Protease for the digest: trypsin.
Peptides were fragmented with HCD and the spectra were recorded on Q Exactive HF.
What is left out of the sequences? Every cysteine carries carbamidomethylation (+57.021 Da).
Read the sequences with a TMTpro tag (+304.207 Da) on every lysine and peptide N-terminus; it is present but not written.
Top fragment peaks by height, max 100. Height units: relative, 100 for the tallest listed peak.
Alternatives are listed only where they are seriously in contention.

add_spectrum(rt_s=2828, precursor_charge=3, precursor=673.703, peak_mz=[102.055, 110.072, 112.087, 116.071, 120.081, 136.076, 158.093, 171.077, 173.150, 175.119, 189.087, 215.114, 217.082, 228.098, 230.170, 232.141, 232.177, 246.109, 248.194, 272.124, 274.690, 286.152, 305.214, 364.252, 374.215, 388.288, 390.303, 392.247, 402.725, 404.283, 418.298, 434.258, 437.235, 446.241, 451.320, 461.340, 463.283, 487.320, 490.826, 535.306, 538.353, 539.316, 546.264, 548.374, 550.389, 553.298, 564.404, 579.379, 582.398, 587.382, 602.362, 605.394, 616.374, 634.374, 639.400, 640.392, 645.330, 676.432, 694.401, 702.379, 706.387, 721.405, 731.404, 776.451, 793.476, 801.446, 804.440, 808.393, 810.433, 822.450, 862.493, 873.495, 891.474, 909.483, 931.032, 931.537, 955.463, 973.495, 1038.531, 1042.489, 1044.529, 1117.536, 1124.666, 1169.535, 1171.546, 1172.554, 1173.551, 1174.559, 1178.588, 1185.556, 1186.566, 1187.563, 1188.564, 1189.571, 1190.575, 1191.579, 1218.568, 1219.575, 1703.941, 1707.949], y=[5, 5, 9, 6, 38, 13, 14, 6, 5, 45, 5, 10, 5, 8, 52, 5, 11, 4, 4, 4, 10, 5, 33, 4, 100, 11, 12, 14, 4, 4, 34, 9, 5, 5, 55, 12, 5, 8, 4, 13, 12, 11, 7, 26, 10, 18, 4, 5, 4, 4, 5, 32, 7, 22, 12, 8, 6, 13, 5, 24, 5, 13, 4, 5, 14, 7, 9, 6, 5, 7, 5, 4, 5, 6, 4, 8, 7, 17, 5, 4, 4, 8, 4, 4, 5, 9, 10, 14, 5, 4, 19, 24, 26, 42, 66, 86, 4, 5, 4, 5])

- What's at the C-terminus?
  That is lysine (K).

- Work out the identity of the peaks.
  y1 +K (451.32); y2 +P (548.37); y2++ (274.69); y3 +G (605.39); y4 +A (676.43); b1 +E (434.26); b2 +T (535.31); b3 +V (634.37); b4 +S (721.41); b5 +T (822.45); b6 +S (909.48); b7 +E (1038.53); y3-H2O (587.38); b5-H2O (804.44); b6-H2O (891.47); b9-H2O (1178.59); imm(E) (102.06); imm(F) (120.08); intact tag (305.21)

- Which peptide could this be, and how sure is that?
  * ETVSTSEGTFAGPK (high, 99%)
Probable co-eluting peptide: SFYVGDAAGR, 2+, precursor 673.86. Ions: y1 (175.12); y2 (232.14); y4 (374.22); b2 (539.32); y6 (546.26); y7 (645.33); b3 (702.38); b4 (801.45); y8 (808.39); y9 (955.46); b6 (973.50); b7 (1044.53)